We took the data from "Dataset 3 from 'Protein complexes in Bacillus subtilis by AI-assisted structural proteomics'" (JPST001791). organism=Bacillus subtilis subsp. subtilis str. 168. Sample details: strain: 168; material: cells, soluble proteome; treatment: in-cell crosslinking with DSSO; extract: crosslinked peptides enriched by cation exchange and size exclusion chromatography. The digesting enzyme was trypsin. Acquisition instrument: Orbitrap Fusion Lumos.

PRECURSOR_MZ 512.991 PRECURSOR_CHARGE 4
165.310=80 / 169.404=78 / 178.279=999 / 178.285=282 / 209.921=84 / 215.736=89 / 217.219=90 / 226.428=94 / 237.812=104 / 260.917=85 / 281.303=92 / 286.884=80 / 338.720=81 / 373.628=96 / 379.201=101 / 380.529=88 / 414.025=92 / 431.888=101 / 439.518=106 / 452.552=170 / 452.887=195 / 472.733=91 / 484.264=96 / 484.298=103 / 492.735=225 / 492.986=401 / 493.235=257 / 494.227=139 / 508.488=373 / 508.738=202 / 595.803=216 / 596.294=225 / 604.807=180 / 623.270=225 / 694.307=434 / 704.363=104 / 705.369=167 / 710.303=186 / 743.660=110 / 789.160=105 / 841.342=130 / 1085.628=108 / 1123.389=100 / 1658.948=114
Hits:
- QADEGKHPVVFM[+15.9949]AEDTMK (prob. 90%)
Mods: oxidation on M12; Theoretical neutral mass: 2047.9343 Da; Matched intensity: 36%; Backbone bonds with an ion: 5 of 17; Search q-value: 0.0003; Measured neutral mass: 2047.935 Da; Residues the ladder does not order: Q1-F11, T16-K18
Peak assignments:
m/z 379.201: y3
m/z 452.552: b12³⁺
m/z 452.887: b12³⁺ iso1
m/z 472.733: b9-H2O²⁺
m/z 494.227: y4
m/z 508.488: precursor-H2O⁴⁺
m/z 508.738: precursor-NH3⁴⁺
m/z 595.803: b11-H2O²⁺
m/z 596.294: b11-NH3²⁺
m/z 604.807: b11²⁺
m/z 623.270: y5
m/z 694.307: y6
m/z 841.342: y7